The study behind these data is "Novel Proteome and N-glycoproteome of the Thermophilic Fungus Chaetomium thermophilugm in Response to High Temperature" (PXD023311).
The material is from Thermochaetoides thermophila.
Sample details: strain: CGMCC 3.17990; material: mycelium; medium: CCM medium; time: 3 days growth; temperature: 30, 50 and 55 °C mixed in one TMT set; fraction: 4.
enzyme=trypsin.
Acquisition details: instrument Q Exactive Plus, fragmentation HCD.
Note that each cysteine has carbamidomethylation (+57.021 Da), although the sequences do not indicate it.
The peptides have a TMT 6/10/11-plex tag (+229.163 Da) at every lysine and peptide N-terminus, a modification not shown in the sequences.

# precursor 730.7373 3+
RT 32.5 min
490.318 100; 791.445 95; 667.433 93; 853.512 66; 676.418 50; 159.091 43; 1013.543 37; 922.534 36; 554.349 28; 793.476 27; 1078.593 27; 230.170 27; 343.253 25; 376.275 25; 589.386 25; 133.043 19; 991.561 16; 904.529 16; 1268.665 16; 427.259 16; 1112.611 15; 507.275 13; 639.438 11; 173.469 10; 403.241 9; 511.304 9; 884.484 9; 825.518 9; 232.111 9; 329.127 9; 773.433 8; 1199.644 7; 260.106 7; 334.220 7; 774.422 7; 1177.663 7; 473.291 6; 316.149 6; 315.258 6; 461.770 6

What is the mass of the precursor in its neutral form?
With 1.00728 as the proton mass, (m/z − 1.00728) × 3 = 2189.190 Da.

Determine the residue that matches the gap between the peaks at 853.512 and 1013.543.
The gap comes to 160.031. The residue that fits is cysteine (C) with carbamidomethylation, residue mass 160.031.

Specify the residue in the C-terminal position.
K = lysine.

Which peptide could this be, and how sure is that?
IPNLWCVSSIDSVNK
Reliability: confident
Lower-ranked matches: none found

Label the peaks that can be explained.
y_1+ = 376.275; y_2+ = 490.318; y_3+ = 589.386; y_4+ = 676.418; y_5+ = 791.445; y_6+ = 904.529; y_7+ = 991.561; y_8+ = 1078.593; y_9+ = 1177.663; b_1+ = 343.253; b_3+ = 554.349; b_4+ = 667.433; b_5+ = 853.512; b_6+ = 1013.543; b_7+ = 1112.611; b_8+ = 1199.644; y_2-NH3+ = 473.291; y_5-H2O+ = 773.433; y_5-NH3+ = 774.422; b_9-H2O+ = 1268.665; a_1+ = 315.258; a_4+ = 639.438; a_5+ = 825.518; internal CV-CO = 232.111; internal CV = 260.106; internal SID = 316.149; immonium C(cam) = 133.043; immonium W = 159.091; whole tag = 230.170

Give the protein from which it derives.
Pyridoxal phosphate homeostasis protein (CTHT_0007390, G0RYP2, Chaetomium thermophilum), residues 103 to 117.

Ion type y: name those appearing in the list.
y1, y2, y3, y4, y5, y6, y7, y8 and y9.

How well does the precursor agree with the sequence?
Theory gives m/z 730.7379; the error is then -0.9 ppm.